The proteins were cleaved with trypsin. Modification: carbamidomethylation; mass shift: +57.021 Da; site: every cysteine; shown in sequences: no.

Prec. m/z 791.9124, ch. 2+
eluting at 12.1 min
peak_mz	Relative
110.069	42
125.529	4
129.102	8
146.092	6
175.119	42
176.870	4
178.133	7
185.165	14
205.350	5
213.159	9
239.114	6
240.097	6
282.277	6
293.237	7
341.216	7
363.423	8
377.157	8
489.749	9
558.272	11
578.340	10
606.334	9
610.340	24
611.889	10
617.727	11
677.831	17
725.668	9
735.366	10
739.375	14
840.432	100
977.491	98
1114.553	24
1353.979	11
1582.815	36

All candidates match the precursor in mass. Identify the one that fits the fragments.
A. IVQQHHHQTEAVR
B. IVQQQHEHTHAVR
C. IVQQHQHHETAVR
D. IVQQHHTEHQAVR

Option D, IVQQHHTEHQAVR. The number of matched b and y ions is 8 for A, 5 for B, 7 for C and 10 for D.

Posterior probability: 99%
Identified fragments:
y7: 840.432
y8: 977.491
immonium H: 110.069
y1: 175.119
parent: 1582.815
y5: 610.340
y9: 1114.553
y6: 739.375
a2: 185.165
y12++: 735.366
a5: 578.340
b2: 213.159
b5: 606.334
b3: 341.216
internal HT: 239.114